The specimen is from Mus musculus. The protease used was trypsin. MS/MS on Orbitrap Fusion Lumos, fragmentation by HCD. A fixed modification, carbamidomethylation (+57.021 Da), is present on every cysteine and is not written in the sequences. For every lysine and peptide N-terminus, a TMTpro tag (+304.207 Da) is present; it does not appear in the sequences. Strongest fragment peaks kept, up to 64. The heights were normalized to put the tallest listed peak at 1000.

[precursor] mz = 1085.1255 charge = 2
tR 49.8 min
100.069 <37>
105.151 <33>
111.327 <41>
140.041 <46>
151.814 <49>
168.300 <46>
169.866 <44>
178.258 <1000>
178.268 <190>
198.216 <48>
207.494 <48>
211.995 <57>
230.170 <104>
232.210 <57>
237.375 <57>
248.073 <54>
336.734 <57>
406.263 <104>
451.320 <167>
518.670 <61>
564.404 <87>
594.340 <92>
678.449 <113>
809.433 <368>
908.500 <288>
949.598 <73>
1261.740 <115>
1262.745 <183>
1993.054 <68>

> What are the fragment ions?
- 451.320: y1
- 564.404: y2
- 678.449: y3
- 949.598: y6
- 1261.740: y9
- 406.263: b1
- 594.340: b3
- 809.433: b5
- 908.500: b6

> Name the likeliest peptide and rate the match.
TSTSQVPSQGTLNLK, almost certain

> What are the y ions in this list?
y1, y2, y3, y6 and y9.

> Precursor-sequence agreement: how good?
Error in ppm: +3.1 (calculated m/z 1085.1222).

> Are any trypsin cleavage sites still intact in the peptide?
Missed cleavages: none.